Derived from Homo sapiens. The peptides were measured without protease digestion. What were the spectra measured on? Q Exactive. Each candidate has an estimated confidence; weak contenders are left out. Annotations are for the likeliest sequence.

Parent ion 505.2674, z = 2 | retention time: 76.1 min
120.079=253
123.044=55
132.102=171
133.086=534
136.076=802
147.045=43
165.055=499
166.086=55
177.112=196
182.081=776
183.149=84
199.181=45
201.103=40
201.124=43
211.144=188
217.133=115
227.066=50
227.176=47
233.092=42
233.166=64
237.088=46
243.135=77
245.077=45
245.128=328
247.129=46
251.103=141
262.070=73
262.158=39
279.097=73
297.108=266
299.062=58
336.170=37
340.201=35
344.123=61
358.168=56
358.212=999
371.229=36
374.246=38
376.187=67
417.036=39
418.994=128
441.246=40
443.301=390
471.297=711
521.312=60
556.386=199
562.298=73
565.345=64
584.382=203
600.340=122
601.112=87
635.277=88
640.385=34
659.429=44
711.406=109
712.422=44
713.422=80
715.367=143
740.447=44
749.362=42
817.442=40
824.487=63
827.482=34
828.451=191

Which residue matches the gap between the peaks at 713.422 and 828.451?
The gap equals 115.029 and corresponds to aspartate (D), which has a residue mass of 115.027.

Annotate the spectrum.
F immonium = 120.079 | Y immonium = 136.076 | y1 = 182.081 | a2 = 183.149 | int. LI-CO = 199.181 | b2 = 211.144 | int. PF-CO = 217.133 | int. ED-H2O = 227.066 | int. LI = 227.176 | int. IE = 243.135 | int. ED = 245.077 | int. PF = 245.128 | y2-H2O = 279.097 | y2 = 297.108 | b3-H2O = 340.201 | b3 = 358.212 | int. FLI = 374.246 | a4 = 443.301 | b4 = 471.297 | a5 = 556.386 | b5 = 584.382 | int. PFLIE = 600.340 | b6 = 713.422 | int. PFLIED = 715.367 | b7 = 828.451

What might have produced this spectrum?
LPFLIEDY
Probability: 0.99

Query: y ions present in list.
y1 and y2.

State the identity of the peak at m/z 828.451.
The peak at m/z 828.451 belongs to b7, i.e. the first 7 residues (LPFLIED), charge 1+.